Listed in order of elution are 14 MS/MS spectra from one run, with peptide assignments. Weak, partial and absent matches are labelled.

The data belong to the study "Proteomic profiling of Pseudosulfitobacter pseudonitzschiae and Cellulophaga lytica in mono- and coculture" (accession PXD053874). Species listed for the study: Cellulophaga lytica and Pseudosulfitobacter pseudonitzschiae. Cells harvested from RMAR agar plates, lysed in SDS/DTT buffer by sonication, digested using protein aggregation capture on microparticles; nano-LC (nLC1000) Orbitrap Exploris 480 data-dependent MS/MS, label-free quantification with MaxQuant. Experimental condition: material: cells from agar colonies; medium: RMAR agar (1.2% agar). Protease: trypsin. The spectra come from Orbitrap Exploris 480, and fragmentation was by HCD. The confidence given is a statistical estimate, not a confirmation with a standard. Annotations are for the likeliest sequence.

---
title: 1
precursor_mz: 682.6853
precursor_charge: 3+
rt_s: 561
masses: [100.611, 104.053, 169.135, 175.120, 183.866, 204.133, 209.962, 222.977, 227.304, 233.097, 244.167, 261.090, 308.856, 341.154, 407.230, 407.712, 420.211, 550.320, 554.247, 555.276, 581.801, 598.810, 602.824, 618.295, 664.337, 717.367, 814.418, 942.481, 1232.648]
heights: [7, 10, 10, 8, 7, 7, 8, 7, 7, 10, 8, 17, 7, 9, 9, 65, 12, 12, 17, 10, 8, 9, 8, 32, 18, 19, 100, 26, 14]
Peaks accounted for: 175.120 [y(1)], 618.295 [y(5)], 717.367 [y(6)], 814.418 [y(7)], 407.712 [y(7)++], 942.481 [y(9)], 261.090 [b(2)], 1232.648 [b(12)], 233.097 [a(2)], 104.053 [M immonium]
Top hit: MENKKLTTSAGAPVSNNQR, 0.90
Molecular formula: C83H144N28O30S
Intensity explained: 63%
Taxon: Cellulophaga lytica
Observed mass: 2045.034 Da

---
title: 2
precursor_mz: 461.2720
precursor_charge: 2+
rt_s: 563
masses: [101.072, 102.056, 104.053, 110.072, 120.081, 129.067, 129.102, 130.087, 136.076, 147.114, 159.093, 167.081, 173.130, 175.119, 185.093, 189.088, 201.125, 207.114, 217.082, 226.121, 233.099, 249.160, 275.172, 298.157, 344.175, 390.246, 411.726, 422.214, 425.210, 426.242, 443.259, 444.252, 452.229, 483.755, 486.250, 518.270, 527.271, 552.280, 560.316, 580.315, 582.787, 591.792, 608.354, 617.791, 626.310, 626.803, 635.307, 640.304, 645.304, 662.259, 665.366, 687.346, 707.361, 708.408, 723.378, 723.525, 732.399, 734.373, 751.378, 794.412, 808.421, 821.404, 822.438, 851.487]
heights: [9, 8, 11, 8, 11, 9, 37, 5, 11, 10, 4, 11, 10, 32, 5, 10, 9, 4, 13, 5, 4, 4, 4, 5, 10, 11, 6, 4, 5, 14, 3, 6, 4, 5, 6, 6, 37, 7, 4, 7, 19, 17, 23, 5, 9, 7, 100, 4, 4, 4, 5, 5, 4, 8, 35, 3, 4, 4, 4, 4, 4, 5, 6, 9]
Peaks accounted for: -
Top hit: not identified
Observed mass: 920.529 Da

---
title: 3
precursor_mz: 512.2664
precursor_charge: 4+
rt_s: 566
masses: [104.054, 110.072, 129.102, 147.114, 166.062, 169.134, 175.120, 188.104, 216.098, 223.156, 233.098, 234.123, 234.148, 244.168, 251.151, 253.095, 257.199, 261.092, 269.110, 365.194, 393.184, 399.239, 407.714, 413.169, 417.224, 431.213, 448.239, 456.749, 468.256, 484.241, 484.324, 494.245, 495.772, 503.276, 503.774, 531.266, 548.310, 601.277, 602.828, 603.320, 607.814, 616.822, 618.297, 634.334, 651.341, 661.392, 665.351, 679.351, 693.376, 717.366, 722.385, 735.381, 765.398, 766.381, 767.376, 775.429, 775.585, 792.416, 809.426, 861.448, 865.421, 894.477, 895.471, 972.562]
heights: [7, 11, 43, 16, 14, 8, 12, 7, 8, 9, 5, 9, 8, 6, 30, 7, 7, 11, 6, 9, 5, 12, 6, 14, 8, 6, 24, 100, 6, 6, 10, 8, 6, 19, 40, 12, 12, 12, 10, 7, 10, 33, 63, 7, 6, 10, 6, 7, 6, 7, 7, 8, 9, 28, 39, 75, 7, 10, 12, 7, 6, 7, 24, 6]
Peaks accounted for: 175.120 [y(1)], 417.224 [y(3)], 531.266 [y(4)], 618.297 [y(5)], 717.366 [y(6)], 407.714 [y(7)++], 261.092 [b(2)], 616.822 [b(12)++], 665.351 [b(13)++], 601.277 [y(5)-NH3], 607.814 [b(12)-H2O++], 233.098 [a(2)], 216.098 [int. SAG], 484.324 [int. NKKL], 104.054 [M immonium]
Top hit: MENKKLTTSAGAPVSNNQR, 0.90
Molecular formula: C83H144N28O30S
Intensity explained: 22%
Taxon: Cellulophaga lytica
Observed mass: 2045.036 Da

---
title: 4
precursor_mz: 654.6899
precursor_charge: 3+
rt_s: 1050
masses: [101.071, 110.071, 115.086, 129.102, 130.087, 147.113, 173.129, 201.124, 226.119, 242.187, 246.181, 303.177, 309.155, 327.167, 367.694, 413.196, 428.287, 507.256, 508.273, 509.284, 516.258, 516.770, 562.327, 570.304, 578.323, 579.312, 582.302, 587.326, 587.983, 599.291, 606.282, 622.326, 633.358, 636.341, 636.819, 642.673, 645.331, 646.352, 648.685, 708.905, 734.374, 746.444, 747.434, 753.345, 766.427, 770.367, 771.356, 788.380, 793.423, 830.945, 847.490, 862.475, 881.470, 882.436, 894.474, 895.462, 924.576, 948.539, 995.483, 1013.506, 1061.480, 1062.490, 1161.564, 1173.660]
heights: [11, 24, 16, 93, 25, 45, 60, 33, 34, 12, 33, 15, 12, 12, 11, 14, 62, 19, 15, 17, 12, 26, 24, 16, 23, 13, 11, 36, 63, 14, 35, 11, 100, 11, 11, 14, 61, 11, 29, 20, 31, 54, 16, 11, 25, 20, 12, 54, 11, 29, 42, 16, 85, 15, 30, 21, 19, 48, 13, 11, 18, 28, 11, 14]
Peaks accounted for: -
Top hit: no reliable match
Observed mass: 1961.048 Da

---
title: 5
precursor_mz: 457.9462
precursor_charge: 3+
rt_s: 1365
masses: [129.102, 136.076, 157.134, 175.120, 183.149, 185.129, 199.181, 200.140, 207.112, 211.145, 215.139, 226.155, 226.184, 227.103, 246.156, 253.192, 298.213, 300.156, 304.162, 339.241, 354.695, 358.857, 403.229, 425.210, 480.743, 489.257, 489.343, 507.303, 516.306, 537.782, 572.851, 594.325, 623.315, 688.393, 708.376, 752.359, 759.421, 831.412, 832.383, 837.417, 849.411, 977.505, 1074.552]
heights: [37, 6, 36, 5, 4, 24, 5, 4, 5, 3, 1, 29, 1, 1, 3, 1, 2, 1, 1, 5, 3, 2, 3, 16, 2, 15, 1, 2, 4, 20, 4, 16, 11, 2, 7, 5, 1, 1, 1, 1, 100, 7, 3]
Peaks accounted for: 516.306 [y(9)++], 572.851 [y(10)++], 129.102 [y(1)-H2O], 507.303 [y(9)-H2O++], 200.140 [a(2)]
Top hit: NLIEESKGLIKK, 0.60
Observed mass: 1370.817 Da
Another precursor seems to contribute: ALLPKPEGYVER (3+, m/z 457.93): 175.120 [y(1)], 185.129 [b(2)], 298.213 [b(3)], 304.162 [y(2)], 403.229 [y(3)], 623.315 [y(5)], 752.359 [y(6)], 849.411 [y(7)], 977.505 [y(8)], 1074.552 [y(9)]

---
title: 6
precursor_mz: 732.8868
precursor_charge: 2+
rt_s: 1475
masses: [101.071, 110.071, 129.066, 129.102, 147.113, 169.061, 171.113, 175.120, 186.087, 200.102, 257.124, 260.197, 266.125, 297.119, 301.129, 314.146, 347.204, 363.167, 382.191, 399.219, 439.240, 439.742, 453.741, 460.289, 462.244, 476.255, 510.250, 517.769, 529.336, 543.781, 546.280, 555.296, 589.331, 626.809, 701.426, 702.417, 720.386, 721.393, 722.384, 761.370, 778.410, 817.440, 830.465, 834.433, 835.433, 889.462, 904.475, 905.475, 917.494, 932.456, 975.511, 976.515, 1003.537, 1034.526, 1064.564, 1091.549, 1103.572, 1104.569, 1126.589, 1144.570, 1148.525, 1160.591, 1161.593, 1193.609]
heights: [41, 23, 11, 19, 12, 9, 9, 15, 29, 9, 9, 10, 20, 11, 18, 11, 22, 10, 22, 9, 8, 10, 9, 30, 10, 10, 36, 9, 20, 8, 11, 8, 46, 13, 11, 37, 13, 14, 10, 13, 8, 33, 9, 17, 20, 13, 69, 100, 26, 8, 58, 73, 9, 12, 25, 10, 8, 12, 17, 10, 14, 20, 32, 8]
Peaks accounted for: -
Top hit: none found
Observed mass: 1463.759 Da

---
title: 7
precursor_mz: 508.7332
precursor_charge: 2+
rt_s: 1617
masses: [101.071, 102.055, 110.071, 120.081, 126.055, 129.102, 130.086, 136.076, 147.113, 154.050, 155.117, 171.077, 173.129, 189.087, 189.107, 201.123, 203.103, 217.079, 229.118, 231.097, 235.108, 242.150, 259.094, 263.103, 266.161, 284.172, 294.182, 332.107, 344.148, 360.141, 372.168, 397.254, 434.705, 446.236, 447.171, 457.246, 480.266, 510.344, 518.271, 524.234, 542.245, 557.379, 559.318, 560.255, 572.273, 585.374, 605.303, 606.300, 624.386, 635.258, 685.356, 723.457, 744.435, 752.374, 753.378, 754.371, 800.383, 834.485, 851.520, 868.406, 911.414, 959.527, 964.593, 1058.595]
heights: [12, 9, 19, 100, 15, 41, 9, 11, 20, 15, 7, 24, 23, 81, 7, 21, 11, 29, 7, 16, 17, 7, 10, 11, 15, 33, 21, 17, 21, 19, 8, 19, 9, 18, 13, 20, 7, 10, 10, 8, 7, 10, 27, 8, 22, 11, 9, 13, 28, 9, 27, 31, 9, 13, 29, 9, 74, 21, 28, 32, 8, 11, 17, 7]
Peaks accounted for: -
Top hit: unassigned
Observed mass: 1015.452 Da

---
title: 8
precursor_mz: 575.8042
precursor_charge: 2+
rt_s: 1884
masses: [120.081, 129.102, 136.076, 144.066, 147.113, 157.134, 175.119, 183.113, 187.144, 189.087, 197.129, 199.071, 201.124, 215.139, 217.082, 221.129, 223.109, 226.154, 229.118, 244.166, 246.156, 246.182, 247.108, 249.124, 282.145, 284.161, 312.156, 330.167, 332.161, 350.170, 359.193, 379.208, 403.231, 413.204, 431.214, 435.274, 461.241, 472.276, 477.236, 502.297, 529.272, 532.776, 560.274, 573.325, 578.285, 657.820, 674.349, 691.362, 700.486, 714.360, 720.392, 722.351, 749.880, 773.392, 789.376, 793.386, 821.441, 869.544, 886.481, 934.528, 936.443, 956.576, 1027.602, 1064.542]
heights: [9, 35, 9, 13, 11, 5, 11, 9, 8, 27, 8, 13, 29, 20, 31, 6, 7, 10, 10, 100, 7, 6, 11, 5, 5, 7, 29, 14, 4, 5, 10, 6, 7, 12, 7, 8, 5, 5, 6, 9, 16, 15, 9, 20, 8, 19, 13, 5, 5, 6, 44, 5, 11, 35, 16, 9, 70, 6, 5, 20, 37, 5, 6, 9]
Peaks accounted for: 175.119 [y(1)], 246.156 [y(2)], 529.272 [y(5)], 773.392 [y(7)], 886.481 [y(8)], 247.108 [b(2)-H2O], 120.081 [F immonium], 136.076 [Y immonium]
Top hit: YTLPFPADAR, 0.75
Observed mass: 1149.594 Da

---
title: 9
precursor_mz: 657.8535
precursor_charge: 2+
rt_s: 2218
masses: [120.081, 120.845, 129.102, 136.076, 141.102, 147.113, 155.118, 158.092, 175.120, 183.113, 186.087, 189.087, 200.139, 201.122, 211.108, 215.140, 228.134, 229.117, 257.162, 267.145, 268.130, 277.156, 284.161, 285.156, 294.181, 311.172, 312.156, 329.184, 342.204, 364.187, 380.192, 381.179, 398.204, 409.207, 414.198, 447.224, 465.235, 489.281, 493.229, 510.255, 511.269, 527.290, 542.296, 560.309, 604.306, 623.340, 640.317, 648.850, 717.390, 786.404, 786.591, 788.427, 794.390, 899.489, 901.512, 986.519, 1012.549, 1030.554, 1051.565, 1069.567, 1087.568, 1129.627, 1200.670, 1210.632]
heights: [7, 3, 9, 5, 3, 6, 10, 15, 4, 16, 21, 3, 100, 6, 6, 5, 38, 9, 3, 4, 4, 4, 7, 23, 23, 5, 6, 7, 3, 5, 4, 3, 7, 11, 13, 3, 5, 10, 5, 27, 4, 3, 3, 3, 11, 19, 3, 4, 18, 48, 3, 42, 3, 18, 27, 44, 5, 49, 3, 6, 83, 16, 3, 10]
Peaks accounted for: 175.120 [y(1)], 489.281 [y(4)], 604.306 [y(5)], 717.390 [y(6)], 788.427 [y(7)], 901.512 [y(8)], 1030.554 [y(9)], 1129.627 [y(10)], 1200.670 [y(11)], 186.087 [b(2)], 285.156 [b(3)], 414.198 [b(4)], 527.290 [b(5)], 1012.549 [y(9)-H2O], 267.145 [b(3)-H2O], 268.130 [b(3)-NH3], 510.255 [b(5)-NH3], 158.092 [a(2)], 257.162 [a(3)], 648.850 [precursor-H2O++], 342.204 [int. VEI]
Top hit: NAVEIALDNLSR, 0.99
Molecular formula: C55H95N17O20
Intensity explained: 35%
Taxon: Cellulophaga lytica
Observed mass: 1313.692 Da
Another precursor seems to contribute: NLTSIYLTDFK (2+, m/z 657.85): 147.113 [y(1)], 228.134 [b(2)], 294.181 [y(2)], 329.184 [b(3)], 409.207 [y(3)], 623.340 [y(5)], 786.404 [y(6)], 899.489 [y(7)], 986.519 [y(8)], 1087.568 [y(9)]

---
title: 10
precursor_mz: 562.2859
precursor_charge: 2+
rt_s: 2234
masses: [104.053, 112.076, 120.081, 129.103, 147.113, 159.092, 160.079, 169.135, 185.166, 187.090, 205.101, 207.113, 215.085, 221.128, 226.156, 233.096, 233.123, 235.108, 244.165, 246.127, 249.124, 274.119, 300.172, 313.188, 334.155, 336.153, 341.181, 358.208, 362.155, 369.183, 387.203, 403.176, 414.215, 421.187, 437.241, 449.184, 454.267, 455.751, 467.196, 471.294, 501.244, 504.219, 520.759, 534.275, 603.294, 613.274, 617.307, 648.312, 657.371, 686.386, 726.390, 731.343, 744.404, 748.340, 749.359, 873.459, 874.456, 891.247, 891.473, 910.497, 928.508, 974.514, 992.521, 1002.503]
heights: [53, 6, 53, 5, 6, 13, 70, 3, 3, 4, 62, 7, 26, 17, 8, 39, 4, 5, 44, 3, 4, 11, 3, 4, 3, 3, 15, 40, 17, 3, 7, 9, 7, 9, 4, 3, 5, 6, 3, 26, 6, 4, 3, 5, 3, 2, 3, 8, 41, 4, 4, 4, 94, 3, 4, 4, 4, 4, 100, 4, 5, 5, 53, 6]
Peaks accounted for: -
Top hit: no peptide assigned
Observed mass: 1122.557 Da

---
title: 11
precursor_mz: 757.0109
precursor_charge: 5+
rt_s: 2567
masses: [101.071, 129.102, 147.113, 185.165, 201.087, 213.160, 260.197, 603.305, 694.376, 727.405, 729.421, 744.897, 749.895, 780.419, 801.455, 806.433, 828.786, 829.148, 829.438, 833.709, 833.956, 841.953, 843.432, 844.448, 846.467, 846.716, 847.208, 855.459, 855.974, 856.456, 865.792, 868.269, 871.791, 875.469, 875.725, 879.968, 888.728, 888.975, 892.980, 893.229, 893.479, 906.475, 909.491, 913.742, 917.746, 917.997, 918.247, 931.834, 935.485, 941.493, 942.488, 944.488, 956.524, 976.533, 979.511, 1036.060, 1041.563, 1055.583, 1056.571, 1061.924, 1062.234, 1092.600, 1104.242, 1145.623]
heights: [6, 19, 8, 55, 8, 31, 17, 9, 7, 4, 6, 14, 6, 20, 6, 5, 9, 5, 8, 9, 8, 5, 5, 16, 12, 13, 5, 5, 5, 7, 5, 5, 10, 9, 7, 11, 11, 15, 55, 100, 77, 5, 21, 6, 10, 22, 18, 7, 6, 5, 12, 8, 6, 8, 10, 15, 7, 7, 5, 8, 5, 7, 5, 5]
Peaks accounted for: -
Top hit: unidentified
Observed mass: 3780.018 Da

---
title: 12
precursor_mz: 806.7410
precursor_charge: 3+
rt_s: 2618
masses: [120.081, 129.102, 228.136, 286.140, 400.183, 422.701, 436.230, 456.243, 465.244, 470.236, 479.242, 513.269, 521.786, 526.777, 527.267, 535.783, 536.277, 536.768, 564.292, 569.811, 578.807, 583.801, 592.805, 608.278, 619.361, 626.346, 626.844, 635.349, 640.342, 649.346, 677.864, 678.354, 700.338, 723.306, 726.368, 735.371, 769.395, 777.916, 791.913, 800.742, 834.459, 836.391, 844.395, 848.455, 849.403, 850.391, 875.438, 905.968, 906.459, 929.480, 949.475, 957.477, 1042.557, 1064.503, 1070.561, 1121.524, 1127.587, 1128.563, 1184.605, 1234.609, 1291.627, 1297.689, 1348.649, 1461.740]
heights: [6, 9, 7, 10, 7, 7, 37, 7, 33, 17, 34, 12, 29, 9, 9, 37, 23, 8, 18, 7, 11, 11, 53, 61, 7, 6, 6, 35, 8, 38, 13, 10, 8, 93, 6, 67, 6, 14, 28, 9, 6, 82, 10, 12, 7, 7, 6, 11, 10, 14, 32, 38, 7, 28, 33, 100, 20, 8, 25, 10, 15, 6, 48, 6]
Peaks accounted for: 608.278 [y(5)], 723.306 [y(6)], 836.391 [y(7)], 129.102 [a(2)], 800.742 [precursor-H2O+++], 120.081 [F immonium]
Top hit: VGVDFPAGPLGIAQEMLDANM(ox)TR, 0.30
Observed mass: 2417.201 Da

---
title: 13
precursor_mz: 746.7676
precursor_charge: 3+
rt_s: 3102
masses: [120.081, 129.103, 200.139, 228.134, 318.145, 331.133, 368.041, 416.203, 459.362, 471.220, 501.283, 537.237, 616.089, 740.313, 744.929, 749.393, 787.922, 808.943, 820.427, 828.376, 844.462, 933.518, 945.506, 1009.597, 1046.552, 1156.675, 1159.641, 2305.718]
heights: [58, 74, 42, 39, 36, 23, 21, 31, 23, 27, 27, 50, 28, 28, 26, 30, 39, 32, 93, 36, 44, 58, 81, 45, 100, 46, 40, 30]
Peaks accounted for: 537.237 [y(5)], 749.393 [y(7)], 820.427 [y(8)], 933.518 [y(9)], 844.462 [y(16)++], 129.103 [y(1)-H2O]
Top hit: IKPVLVENDLAIIALVGDSMK, 0.90
Molecular formula: C101H176N24O30S
Intensity explained: 29%
Taxon: Cellulophaga lytica
Observed mass: 2237.281 Da
Another precursor seems to contribute: NLNEVEEIAGNIIGMNLITPQTSAEGKK (4+, m/z 746.64): 228.134 [b(2)], 828.376 [b(7)], 945.506 [y(9)], 1046.552 [y(10)], 1159.641 [y(11)]

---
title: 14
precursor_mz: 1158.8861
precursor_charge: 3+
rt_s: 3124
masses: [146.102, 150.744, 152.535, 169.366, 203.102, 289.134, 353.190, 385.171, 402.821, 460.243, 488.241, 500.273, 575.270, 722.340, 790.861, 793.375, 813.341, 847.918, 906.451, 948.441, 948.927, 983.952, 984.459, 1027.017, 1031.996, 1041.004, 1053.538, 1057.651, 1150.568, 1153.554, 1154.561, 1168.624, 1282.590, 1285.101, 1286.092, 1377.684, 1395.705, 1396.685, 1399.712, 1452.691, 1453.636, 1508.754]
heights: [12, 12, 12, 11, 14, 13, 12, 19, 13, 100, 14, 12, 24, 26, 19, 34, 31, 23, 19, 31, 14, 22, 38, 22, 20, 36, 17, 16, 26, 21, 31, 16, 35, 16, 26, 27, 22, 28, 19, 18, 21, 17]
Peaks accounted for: -
Top hit: no confident match
Observed mass: 3473.636 Da